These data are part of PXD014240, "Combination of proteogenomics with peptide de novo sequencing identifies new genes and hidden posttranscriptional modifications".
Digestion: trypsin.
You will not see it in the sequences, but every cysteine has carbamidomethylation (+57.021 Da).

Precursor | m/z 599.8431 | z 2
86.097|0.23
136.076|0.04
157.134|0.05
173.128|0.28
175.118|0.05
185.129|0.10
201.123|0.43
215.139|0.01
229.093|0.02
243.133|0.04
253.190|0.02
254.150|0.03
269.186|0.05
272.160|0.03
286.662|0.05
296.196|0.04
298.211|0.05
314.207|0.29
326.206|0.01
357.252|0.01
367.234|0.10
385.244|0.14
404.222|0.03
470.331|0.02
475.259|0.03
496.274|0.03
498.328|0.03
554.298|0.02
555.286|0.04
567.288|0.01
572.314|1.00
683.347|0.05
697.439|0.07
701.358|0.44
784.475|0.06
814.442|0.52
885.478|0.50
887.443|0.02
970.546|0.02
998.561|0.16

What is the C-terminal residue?
R (arginine).

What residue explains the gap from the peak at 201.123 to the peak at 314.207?
Observed difference: 113.084. Matching residue: leucine or isoleucine (L/I). Residue mass: 113.084.

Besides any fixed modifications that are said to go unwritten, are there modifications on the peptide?
No, there is none to report.

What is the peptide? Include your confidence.
  SLLALEPAGTAR (99%)

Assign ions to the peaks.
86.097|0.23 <Imm-L/I>
136.076|0.04 <?>
157.134|0.05 <internal-LA-CO>
173.128|0.28 <a2>
175.118|0.05 <y1>
185.129|0.10 <internal-LA>
201.123|0.43 <b2>
215.139|0.01 <internal-LE-CO>
229.093|0.02 <?>
243.133|0.04 <internal-LE>
253.190|0.02 <?>
254.150|0.03 <?>
269.186|0.05 <?>
272.160|0.03 <?>
286.662|0.05 <y6++>
296.196|0.04 <b3-H2O>
298.211|0.05 <internal-LLA>
314.207|0.29 <b3>
326.206|0.01 <?>
357.252|0.01 <a4>
367.234|0.10 <b4-H2O>
385.244|0.14 <b4>
404.222|0.03 <y4>
470.331|0.02 <a5>
475.259|0.03 <y5>
496.274|0.03 <?>
498.328|0.03 <b5>
554.298|0.02 <?>
555.286|0.04 <y6-NH3>
567.288|0.01 <?>
572.314|1.00 <y6>
683.347|0.05 <y7-H2O>
697.439|0.07 <?>
701.358|0.44 <y7>
784.475|0.06 <?>
814.442|0.52 <y8>
885.478|0.50 <y9>
887.443|0.02 <?>
970.546|0.02 <?>
998.561|0.16 <y10>

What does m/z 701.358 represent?
The peak at m/z 701.358 is y7: the last 7 residues (EPAGTAR), charge 1+.

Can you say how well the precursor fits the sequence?
The calculated m/z is 599.8431, so the error is -0.1 ppm.